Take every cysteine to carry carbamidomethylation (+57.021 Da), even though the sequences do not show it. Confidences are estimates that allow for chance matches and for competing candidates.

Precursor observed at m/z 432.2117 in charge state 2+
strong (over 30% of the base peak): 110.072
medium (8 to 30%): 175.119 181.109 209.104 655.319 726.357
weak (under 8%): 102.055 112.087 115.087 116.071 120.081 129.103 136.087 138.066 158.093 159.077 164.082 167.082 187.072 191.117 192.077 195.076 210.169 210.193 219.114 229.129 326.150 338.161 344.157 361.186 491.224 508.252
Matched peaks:
m/z 175.12: y(1)
m/z 361.19: y(3)
m/z 508.25: y(4)
m/z 655.32: y(5)
m/z 726.36: y(6)
m/z 209.10: b(2)
m/z 158.09: y(1)-NH3
m/z 344.16: y(3)-NH3
m/z 491.22: y(4)-NH3
m/z 338.16: b(3)-H2O
m/z 181.11: a(2)
m/z 159.08: int(GE-CO)
m/z 187.07: int(GE)
m/z 191.12: int(AF-CO)
m/z 219.11: int(AF)
m/z 102.06: Imm-E
m/z 110.07: Imm-H
m/z 112.09: Imm-R-NH3
m/z 120.08: Imm-F
Putative peptide: HAFFGER
Match confidence: 99%
Competing matches: none
Mods: none
Calculated monoisotopic mass: 862.4086 Da
Matched intensity: 89%
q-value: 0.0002
Protein: 3-hydroxyacyl-CoA dehydrogenase (H16_A1526, Q0KBG3)
Residues: 269-275
Order taken from the database: G5-E6

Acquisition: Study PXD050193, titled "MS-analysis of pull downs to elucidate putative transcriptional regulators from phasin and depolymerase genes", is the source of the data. Biological source: Cupriavidus necator H16. Sample conditions: strain: Re2058/pCB113 (derived from H16); material: promoter pull-down eluate from crude protein extract; medium: mineral salts medium with canola oil and urea; treatment: promoter DNA pull-down. Cleaved with trypsin. Measurements were performed with Q Exactive HF as the instrument. Peaks come from MaxQuant's processed lists, in which most multiply charged fragments are given as 1+.